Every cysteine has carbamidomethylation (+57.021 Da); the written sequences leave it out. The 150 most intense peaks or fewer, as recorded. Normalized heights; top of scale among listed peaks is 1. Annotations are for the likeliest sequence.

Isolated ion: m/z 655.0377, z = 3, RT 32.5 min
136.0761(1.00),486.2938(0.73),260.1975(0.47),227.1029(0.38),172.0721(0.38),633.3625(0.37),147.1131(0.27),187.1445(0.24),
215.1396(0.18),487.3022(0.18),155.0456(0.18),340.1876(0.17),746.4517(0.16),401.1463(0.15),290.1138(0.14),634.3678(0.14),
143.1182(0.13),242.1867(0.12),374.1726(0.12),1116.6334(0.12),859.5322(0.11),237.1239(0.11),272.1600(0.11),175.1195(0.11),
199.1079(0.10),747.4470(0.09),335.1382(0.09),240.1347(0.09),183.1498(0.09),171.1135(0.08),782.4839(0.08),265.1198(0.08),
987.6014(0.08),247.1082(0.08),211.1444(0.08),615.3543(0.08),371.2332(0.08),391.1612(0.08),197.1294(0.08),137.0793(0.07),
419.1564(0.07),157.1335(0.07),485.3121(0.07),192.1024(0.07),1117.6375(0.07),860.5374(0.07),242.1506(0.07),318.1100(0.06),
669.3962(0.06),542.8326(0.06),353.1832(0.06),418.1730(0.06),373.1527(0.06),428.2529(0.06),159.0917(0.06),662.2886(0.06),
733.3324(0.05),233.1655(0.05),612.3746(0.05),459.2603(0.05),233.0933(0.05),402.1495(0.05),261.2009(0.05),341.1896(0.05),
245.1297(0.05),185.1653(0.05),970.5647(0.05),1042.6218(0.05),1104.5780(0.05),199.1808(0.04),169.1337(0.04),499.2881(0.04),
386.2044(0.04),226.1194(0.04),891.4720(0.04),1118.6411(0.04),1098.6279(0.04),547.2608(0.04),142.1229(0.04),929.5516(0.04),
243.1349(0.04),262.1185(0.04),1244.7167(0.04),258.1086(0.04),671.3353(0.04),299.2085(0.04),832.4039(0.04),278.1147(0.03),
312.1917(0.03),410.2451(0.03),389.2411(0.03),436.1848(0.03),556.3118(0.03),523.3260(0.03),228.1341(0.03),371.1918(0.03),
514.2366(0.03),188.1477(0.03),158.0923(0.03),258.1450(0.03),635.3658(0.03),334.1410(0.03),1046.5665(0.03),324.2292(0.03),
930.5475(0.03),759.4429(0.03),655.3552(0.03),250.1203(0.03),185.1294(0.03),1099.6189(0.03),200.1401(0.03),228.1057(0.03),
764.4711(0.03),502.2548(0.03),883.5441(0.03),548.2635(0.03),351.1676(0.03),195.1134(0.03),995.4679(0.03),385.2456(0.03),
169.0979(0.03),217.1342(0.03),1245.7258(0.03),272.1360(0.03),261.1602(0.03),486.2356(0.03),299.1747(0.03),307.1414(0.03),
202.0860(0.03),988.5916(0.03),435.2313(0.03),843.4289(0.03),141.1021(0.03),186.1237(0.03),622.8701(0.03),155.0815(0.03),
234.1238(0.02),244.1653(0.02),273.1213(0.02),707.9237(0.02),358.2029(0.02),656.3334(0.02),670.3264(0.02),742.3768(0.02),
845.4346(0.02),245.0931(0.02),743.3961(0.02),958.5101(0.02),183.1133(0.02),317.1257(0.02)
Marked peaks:
- y1 +K, 147.1131
- y2 +I, 260.1975
- y3 +E, 389.2411
- y4 +P, 486.2938
- y5 +F, 633.3625
- y6 +I, 746.4517
- y7 +L, 859.5322
- y8 +Q, 987.6014
- y9 +E, 1116.6334
- y10 +K, 1244.7167
- y10(2+), 622.8701
- y12(2+) +GL, 707.9237
- y13(2+) +L, 764.4711
- b2 +GN, 172.0721
- b3 +Y, 335.1382
- b4 +T, 436.1848
- b10, 1104.5780
- y2-H2O, 242.1867
- y3-H2O, 371.2332
- y5-H2O, 615.3543
- y8-NH3, 970.5647
- y9-H2O, 1098.6279
- b2-NH3, 155.0456
- b3-H2O, 317.1257
- b3-NH3, 318.1100
- b4-H2O, 418.1730
- b4-NH3, 419.1564
- b9-H2O, 958.5101
- a3, 307.1414
- int LG-CO, 143.1182
- int LG, 171.1135
- int TL-CO, 187.1445
- int TL-H2O, 197.1294
- int PE-CO, 199.1079
- int TL, 215.1396
- int FP-CO, 217.1342
- int PE, 227.1029
- int IF-CO, 233.1655
- int YT-CO, 237.1239
- int KE-H2O, 240.1347
- int QL, 242.1506
- int EI, 243.1349
- int FP, 245.1297
- int YT-H2O, 247.1082
- int NY-CO, 250.1203
- int EQ, 258.1086
- int KE, 258.1450
- int IF, 261.1602
- int YT, 265.1198
- int TLG, 272.1600
- int NY, 278.1147
- int GLK, 299.2085
- int PEI, 340.1876
- int EQL-H2O, 353.1832
- int EQL, 371.1918
- int FPE, 374.1726
- int TLGL, 385.2456
- int KEQ, 386.2044
- int GLKE, 428.2529
- int LKEQ, 499.2881
- imm. Y, 136.0761
- imm. Y 13C, 137.0793
- int TL-CO 13C, 188.1477
- int PE 13C, 228.1057
- y2 13C, 261.2009
- int PEI 13C, 341.1896
- y5 13C, 634.3678
- y5 13C2, 635.3658
- y7 13C, 860.5374
- y9 13C, 1117.6375
- y9 13C2, 1118.6411
- y10 13C, 1245.7258
Suggested sequence: GNYTLGLKEQLIFPEIK (very strong, 99%)
Modifications: none; Formula: C92H147N21O26; Calculated monoisotopic mass: 1962.0826 Da; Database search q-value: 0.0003; Protein match: Large ribosomal subunit protein uL5 (rplE, A0A0K2G9J7); Protein's organism: Nitrospira moscoviensis; Precursor neutral mass: 1962.091 Da; Residues whose order the peaks leave open: G1-N2, G6-L7

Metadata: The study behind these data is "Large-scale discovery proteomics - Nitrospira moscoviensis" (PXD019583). Material from Nitrospira moscoviensis was analysed. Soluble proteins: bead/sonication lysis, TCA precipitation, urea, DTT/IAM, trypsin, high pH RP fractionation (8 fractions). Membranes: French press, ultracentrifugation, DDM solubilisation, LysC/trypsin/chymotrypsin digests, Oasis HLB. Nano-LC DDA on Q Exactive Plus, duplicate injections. Conditions of this sample: strain: M-1; genome: NZ_CP011801.1; material: cells; medium: NOB mineral salts medium with nitrite; setting: membrane bioreactor, steady state; extract: membrane protein fraction (DDM solubilised). Digestion protease: trypsin.